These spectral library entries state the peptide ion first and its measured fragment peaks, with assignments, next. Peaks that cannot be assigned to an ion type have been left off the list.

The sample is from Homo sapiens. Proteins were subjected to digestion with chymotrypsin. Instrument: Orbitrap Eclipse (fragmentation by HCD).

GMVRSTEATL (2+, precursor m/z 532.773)
132.101 24 y1
145.096 4 AT-28 internal
161.074 6 a2
173.091 8 AT internal
215.138 8 y2-18
233.149 45 y2
286.176 9 y3-18
444.233 9 b4
458.223 6 b9-18^2
467.226 7 b9^2
504.261 3 y9^2
523.767 21 precursor-18^2
632.317 10 b6
733.362 12 a7
761.359 75 b7
777.413 4 y7
804.401 21 a8
832.397 100 b8
876.472 5 y8
905.448 19 a9
915.434 23 b9-18
933.443 46 b9
P(correct): 99%

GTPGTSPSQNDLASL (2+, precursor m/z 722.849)
131.081 13 a2
132.102 26 y1
155.082 7 PG internal
159.076 16 b2
201.123 22 y2-18
216.098 8 SQ internal
219.134 100 y2
229.118 8 DL internal
238.118 19 b3-18
256.129 21 b3
272.160 9 y3-18
290.173 9 y3
300.156 13 DLA internal
313.153 7 b4
343.161 25 NDL internal
357.176 11 TPGT internal
396.188 15 b5-18
414.198 16 b5
483.220 25 b6-18
501.233 11 b6
542.220 32 PSQND internal
655.308 15 PSQNDL internal
795.361 10 b9-18
796.355 9 b9-17
813.375 14 b9
926.466 8 y9-18
944.463 17 y9
1024.446 8 b11-18
1042.447 28 b11
1137.519 14 b12-18
1138.506 10 b12-17
1155.524 11 b12
1208.555 16 b13-18
1226.564 11 b13
P(correct): 99%

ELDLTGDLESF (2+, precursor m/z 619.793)
120.081 67 imm. F
166.086 100 y1
199.071 6 ES-18 internal
201.124 15 LD-28 internal
215.139 28 a2
217.081 6 ES internal
225.124 6 b2-18
229.118 7 LD internal
235.108 9 y2-18
243.135 15 b2
253.119 78 y2
274.104 14 TGD internal
330.167 8 a3
340.152 24 b3-18
358.163 26 b3
364.154 6 y3-18
387.190 14 DLTG internal
415.182 6 GDLE internal
443.253 7 a4
471.250 6 b4
554.284 16 b5-18
572.296 9 b5
611.305 6 b6-18
629.318 8 b6
726.336 10 b7-18
744.346 22 b7
857.430 6 b8
P(correct): 99%